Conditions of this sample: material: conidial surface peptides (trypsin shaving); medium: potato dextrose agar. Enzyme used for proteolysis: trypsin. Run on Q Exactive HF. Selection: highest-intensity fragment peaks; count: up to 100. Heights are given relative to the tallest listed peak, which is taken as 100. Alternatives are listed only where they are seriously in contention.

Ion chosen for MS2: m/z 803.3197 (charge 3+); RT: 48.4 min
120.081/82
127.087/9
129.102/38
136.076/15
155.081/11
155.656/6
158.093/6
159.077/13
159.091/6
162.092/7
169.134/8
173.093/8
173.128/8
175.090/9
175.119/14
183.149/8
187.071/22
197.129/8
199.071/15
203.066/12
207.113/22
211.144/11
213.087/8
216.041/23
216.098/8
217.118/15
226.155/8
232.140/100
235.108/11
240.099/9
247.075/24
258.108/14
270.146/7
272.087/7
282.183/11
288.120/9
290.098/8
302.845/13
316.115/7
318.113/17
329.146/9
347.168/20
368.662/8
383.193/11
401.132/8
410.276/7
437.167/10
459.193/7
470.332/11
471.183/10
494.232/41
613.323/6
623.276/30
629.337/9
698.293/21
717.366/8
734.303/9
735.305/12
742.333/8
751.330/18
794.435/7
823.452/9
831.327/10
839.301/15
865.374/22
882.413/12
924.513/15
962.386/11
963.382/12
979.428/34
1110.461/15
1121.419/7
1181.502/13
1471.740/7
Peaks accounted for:
- Imm-F, 120.081
- y1-NH3+, 158.093
- internal-AD-CO, 159.077
- y1+, 175.119
- internal-AD, 187.071
- internal-SD, 203.066
- a2+, 207.113
- y2+, 232.140
- b2+, 235.108
- internal-QE-H2O, 240.099
- internal-MD, 247.075
- internal-QE, 258.108
- internal-SSD-H2O, 272.087
- internal-SEA, 288.120
- internal-SSD, 290.098
- internal-EAD, 316.115
- internal-AMD, 318.113
- internal-ADAA, 329.146
- y3+, 347.168
- b4+, 437.167
- y4+, 494.232
- y5+, 623.276
- y6-NH3+, 734.303
- y6+, 751.330
- b8+, 839.301
- y7+, 865.374
- y8-NH3+, 962.386
- b10-H2O+, 963.382
- y8+, 979.428
- y9+, 1110.461
- y10+, 1181.502
Putative IDs: {"FSSDSEADAAMDAMNNQEFDGR": "99%"}
PTMs: none
Calculated monoisotopic mass: 2406.9329 Da
Precursor mass error: +1.8 ppm
Matched intensity: 58%
Bonds covered: 13 of 21
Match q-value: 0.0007
Source protein: Glycine-rich RNA-binding protein 4, mitochondrial (ALT_1898, A0AAN5YM30)
Protein positions: 50-71
Measured neutral mass: 2406.937 Da
Order not shown by the fragments: F1-S2, S3-D4, S5-D8, A9-D12